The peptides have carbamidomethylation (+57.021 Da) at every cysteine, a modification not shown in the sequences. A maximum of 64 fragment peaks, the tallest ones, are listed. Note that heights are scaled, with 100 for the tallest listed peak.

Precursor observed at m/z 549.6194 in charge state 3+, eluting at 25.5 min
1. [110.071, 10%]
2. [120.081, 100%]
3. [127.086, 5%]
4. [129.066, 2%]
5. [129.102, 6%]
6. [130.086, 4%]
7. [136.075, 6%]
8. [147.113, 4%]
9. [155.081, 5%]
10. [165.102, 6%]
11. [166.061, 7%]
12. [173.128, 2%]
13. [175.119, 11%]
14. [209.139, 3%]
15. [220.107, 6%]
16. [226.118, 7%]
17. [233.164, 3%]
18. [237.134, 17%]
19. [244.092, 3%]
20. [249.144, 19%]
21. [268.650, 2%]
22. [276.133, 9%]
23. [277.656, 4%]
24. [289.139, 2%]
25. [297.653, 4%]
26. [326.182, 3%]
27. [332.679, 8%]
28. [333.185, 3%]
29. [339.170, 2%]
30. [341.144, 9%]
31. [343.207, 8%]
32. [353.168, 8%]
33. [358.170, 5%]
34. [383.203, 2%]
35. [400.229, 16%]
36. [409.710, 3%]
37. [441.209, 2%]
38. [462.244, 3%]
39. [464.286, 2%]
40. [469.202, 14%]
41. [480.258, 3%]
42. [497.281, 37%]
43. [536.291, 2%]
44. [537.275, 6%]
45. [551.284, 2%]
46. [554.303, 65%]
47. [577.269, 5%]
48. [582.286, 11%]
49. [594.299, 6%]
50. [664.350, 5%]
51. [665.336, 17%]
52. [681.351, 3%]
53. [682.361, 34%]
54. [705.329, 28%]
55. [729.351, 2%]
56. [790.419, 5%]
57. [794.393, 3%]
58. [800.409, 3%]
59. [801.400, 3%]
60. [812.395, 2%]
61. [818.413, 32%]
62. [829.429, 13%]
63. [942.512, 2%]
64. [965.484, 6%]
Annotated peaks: 120.081 immonium F, 554.303 y6, 497.281 y5, 682.361 y7, 818.413 b7, 705.329 b6, 249.144 y5²⁺, 665.336 y7-NH3, 237.134 b2, 400.229 y4, 469.202 internal-PQDQ, 829.429 y8, 582.286 internal-PQDQL, 175.119 y1, 110.071 immonium H, 341.144 internal-PQD, 276.133 internal-FQ, 343.207 y3, 353.168 b6²⁺, 226.118 internal-PQ, 537.275 y6-NH3, 965.484 b8, 790.419 a7, 127.086 internal-GP-CO, 155.081 internal-GP, 577.269 b5, 277.656 y6²⁺, 480.258 y5-NH3, 209.139 a2, 326.182 y3-NH3, 409.710 b7²⁺, 244.092 internal-QD, 800.409 b7-H2O, 462.244 b4, 289.139 b5²⁺, 729.351 internal-PQDQLF, 383.203 y4-NH3, 812.395 y8-NH3, 942.512 y9
Ranked matches: {"VHPQDQLFQGPGPAR": 0.99}
Molecular formula: C73H111N23O21
Precursor error: +2.4 ppm
Backbone bonds with an ion: 11 of 14

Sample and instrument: The sample under study is from Homo sapiens. Sample details: material: urine; clinical group: healthy; extract: protein fraction (ultrafiltration retentate, digested); fraction: fraction 6; method: LC-MS/MS, Q Exactive. Fragment ions were generated by HCD.